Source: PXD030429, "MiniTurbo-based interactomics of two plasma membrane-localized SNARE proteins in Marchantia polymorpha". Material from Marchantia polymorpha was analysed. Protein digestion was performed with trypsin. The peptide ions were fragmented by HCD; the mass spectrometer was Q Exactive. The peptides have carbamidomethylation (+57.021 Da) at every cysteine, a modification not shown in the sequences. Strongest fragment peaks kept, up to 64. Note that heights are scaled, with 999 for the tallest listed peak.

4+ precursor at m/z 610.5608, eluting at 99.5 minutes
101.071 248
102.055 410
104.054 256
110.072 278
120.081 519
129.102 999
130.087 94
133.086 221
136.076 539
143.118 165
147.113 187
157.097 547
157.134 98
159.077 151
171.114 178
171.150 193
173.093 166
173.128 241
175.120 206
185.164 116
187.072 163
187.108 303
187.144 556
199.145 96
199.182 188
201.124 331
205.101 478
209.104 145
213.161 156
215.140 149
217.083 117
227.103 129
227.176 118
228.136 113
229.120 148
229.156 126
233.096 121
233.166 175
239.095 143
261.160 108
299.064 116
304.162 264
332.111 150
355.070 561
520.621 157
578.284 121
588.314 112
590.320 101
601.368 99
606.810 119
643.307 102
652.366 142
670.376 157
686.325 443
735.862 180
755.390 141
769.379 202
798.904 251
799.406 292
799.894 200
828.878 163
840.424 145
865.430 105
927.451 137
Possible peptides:
* TIKTPELGEVSEDLSASSEYRK (90%)
PTMs: none | Calculated monoisotopic mass: 2438.2177 Da | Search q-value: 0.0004 | Source protein: C2H2-type domain-containing protein (AXG93_2294s1380, A0A176WEI8) | Location: 530-551 | Species: Marchantia polymorpha | Order taken from the database: T1-I2, K3-E6, G8-E9, S11-E12, D13-L14, S17-R21
What each peak is:
101.071 248 n/a
102.055 410 immonium E
104.054 256 n/a
110.072 278 n/a
120.081 519 n/a
129.102 999 y1-18
130.087 94 y1-17
133.086 221 n/a
136.076 539 immonium Y
143.118 165 n/a
147.113 187 y1
157.097 547 n/a
157.134 98 n/a
159.077 151 n/a
171.114 178 n/a
171.150 193 n/a
173.093 166 n/a
173.128 241 n/a
175.120 206 n/a
185.164 116 n/a
187.072 163 n/a
187.108 303 n/a
187.144 556 a2
199.145 96 n/a
199.182 188 n/a
201.124 331 n/a
205.101 478 n/a
209.104 145 n/a
213.161 156 n/a
215.140 149 b2
217.083 117 n/a
227.103 129 n/a
227.176 118 n/a
228.136 113 n/a
229.120 148 n/a
229.156 126 n/a
233.096 121 n/a
233.166 175 n/a
239.095 143 n/a
261.160 108 n/a
299.064 116 n/a
304.162 264 n/a
332.111 150 internal-SED
355.070 561 n/a
520.621 157 n/a
578.284 121 y10^2
588.314 112 n/a
590.320 101 n/a
601.368 99 n/a
606.810 119 n/a
643.307 102 n/a
652.366 142 b6-18
670.376 157 b6
686.325 443 y12^2
735.862 180 y13^2
755.390 141 n/a
769.379 202 y6
798.904 251 n/a
799.406 292 n/a
799.894 200 n/a
828.878 163 y15^2
840.424 145 y7
865.430 105 n/a
927.451 137 y8